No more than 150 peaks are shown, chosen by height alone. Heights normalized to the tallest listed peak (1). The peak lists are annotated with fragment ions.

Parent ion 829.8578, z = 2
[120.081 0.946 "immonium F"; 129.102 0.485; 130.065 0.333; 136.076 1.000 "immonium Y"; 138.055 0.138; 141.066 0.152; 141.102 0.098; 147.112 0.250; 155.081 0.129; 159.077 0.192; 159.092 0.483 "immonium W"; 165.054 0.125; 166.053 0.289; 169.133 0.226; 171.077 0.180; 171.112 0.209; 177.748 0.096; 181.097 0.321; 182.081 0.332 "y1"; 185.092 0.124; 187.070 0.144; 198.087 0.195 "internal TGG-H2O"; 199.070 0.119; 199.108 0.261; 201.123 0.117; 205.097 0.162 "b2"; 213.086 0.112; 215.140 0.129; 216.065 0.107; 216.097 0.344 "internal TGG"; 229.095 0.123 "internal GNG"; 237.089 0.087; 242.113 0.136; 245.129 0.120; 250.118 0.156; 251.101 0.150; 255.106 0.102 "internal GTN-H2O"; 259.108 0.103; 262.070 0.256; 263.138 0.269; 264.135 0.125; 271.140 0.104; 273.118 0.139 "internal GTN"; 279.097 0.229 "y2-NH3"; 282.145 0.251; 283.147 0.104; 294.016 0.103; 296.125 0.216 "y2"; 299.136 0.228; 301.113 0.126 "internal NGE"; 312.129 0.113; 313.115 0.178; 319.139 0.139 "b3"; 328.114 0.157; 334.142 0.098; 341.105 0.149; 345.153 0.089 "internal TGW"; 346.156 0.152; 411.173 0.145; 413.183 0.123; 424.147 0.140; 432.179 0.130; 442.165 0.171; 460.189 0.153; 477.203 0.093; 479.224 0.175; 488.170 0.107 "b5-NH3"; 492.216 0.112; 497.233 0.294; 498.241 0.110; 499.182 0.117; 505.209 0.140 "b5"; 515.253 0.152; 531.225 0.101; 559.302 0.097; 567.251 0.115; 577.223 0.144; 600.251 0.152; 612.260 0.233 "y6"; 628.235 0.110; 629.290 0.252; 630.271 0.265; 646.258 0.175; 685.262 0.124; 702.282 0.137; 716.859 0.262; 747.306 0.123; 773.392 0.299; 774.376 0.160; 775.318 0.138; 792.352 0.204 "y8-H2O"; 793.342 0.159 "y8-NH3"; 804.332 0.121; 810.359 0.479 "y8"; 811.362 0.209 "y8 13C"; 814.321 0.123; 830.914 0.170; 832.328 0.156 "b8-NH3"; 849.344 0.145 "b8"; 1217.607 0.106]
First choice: FGNGETGWPTTGGTNY 90%
Modifications: none
Elemental formula: C73H99N19O26
Error: +0.1 ppm
Bond coverage: 7 of 15
Protein: glucan 1,3-beta-glucosidase (AFUA_1G11460, Q4WSV9)
Location: 217-232
Peptide ends: one end was not made by the enzyme
Stretches of unproven order: F1-G2, G4-E5, T6-W8, P9-T10, T11-T14

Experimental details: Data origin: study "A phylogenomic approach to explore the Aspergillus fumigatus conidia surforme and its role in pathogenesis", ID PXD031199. Recorded for this sample: material: conidial surface peptides (trypsin shaving); medium: potato dextrose agar. For digestion, trypsin was used. Run on Q Exactive HF.